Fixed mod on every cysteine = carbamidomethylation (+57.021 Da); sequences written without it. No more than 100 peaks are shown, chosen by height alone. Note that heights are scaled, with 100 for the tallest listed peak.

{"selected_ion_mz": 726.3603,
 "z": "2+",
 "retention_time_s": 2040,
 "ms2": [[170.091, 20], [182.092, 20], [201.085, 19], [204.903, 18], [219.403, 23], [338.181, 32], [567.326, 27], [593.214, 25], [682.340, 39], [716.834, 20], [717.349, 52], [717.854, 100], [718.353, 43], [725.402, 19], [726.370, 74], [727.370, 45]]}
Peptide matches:
  QAAENEEITKYR: 60%
  anything else: 40%
Precursor neutral mass: 1450.706 Da
Peak annotations:
ion	m/z
precursor-NH3 2+	717.854
precursor-H2O 2+	717.349
precursor-NH3 2+ isotope	718.353
y(2)	338.181
y(4)	567.326
b(2)-H2O	182.092
internal AE	201.085

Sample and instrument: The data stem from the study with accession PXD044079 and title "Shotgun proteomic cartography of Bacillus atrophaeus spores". Species: Bacillus atrophaeus ATCC 9372. The sample: strain: ATCC 9372; material: spores; extract: SDS-PAGE single band, trypsin digest. Enzyme: trypsin. Instrument: Q Exactive HF.